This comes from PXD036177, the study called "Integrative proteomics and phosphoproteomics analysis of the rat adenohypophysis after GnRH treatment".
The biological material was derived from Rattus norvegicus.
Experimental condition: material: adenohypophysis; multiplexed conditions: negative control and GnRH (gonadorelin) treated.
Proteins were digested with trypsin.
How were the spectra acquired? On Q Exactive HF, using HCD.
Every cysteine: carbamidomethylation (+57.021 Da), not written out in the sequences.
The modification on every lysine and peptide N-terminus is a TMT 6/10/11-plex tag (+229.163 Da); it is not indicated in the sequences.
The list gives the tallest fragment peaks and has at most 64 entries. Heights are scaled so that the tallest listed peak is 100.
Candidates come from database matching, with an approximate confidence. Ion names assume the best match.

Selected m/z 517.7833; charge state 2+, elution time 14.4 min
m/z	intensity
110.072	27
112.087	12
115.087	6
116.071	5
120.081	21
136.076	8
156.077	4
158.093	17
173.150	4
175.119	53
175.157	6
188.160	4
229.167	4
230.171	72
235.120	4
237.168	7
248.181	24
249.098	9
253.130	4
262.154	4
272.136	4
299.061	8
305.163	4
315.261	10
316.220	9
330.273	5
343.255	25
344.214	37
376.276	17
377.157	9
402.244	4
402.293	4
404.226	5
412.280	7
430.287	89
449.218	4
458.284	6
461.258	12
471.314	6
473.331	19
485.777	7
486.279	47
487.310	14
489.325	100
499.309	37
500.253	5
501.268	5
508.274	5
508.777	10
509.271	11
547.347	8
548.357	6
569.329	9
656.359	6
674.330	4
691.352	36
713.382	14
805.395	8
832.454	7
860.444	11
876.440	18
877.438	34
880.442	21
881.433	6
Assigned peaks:
- y1, 175.119
- y6, 691.352
- b1, 344.214
- b3, 569.329
- b4, 656.359
- b5, 713.382
- b6, 860.444
- y1-NH3, 158.093
- y2-NH3, 305.163
- y4-NH3, 449.218
- y6-NH3, 674.330
- a1, 316.220
- a6, 832.454
- precursor-H2O++, 508.777
- precursor-NH3++, 509.271
- immonium R-NH3, 112.087
- immonium F, 120.081
- intact tag, 230.171
Suggested sequence: NPQSGFR
Confidence in the match: fairly confident, 95%
Formula: C42[13C]4H72N13[15N]O13
Calculated monoisotopic mass: 1033.5508 Da
Precursor mass error: +1.2 ppm
Bonds covered: 5 of 6
Source protein: 85/88 kDa calcium-independent phospholipase A2 (Pla2g6, P97570)
Protein positions: 64-70
Species: Rattus norvegicus
Observed mass: 1033.552 Da
Order taken from the database: P2-Q3